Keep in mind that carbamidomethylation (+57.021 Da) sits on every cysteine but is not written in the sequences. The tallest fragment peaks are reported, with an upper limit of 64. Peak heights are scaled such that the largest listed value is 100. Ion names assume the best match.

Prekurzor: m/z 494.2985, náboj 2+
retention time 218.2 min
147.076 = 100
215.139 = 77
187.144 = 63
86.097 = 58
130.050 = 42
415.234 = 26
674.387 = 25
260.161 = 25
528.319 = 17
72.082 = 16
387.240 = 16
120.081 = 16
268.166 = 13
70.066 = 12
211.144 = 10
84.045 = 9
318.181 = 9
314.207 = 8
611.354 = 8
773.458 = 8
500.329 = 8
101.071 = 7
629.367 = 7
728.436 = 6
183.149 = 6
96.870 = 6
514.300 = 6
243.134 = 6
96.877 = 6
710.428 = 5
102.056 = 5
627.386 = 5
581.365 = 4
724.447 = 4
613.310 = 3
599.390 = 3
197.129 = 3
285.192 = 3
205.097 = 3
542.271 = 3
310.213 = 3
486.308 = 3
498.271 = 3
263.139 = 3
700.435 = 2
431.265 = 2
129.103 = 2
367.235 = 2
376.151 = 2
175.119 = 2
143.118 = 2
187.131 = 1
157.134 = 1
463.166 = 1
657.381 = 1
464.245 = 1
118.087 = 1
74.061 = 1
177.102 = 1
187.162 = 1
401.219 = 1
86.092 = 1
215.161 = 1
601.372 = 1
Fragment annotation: y1 = 147.08; y2 = 260.16; y4 = 464.25; y6 = 674.39; y7 = 773.46; b2 = 215.14; b3 = 314.21; b6 = 581.37; b7 = 728.44; y1-NH3 = 130.05; y2-NH3 = 243.13; b2-H2O = 197.13; b7-H2O = 710.43; a1 = 74.06; a2 = 187.14; a7 = 700.44; GF-CO internal = 177.10; PL-CO internal = 183.15; GF internal = 205.10; PL internal = 211.14; PLG internal = 268.17; IVP internal = 310.21; LGF internal = 318.18; VPLG internal = 367.24; PLGF internal = 415.23; LGFL internal = 431.27; PLGFL internal = 528.32; immonium P = 70.07; immonium V = 72.08; immonium Q-NH3 = 84.05; immonium L/I = 86.10; immonium Q = 101.07; immonium F = 120.08
Match: TIVPLGFLQ
Assignment confidence: 99%
PTMs: none
Formula: C48H78N10O12
Precursor error: +2.4 ppm
Cleavages seen: 6 of 8
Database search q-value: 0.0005

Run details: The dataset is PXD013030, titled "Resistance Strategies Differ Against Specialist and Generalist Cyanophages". Conditions of this sample: organism: Synechococcus; treatment: cyanophage infection. The digesting enzyme was trypsin. The measurements used Q Exactive as the mass spectrometer and HCD for fragmentation.